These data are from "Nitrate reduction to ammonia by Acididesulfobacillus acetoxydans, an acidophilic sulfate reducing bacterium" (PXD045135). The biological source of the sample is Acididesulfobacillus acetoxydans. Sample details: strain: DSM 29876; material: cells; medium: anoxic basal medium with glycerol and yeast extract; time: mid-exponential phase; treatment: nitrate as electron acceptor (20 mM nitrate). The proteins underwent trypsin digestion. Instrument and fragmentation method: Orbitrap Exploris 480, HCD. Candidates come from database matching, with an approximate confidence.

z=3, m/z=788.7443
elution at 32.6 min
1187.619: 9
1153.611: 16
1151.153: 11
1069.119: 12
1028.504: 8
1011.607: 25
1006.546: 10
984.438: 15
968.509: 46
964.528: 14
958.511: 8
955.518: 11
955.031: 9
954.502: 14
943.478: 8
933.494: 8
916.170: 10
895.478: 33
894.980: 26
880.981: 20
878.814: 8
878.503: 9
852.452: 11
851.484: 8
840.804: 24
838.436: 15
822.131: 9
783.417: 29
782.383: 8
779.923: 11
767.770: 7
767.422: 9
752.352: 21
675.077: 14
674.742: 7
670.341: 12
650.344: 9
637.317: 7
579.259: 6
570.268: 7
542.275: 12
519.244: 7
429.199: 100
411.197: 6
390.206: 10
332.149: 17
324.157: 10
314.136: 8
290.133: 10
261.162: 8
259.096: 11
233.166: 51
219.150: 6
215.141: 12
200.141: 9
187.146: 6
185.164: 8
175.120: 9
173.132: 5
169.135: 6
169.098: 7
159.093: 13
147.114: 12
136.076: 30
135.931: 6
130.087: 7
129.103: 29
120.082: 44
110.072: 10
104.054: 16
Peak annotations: {"y3 +PES": 332.149, "y4 +P": 429.199, "b5": 542.275, "b6 +Q": 670.341, "b7 +I": 783.417, "b16++": 838.436, "b17++ +L": 894.980, "b18++ +F": 968.509, "y3-H2O": 314.136, "internal PPE": 324.157, "imm(H)": 110.072, "imm(F)": 120.082, "imm(Y)": 136.076, "b17++ 13C": 895.478}
Match: AYGHLQIPLPARDEGGLFPPES (probable, 90%)
Modifications: none; Elemental formula: C108H162N28O32; Precursor error: +8.5 ppm; Bonds covered: 7 of 21; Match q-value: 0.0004; Protein's organism: Acididesulfobacillus acetoxydans; Observed mass: 2363.211 Da; Order taken from the database: A1-L5, P8-G16, P20-S22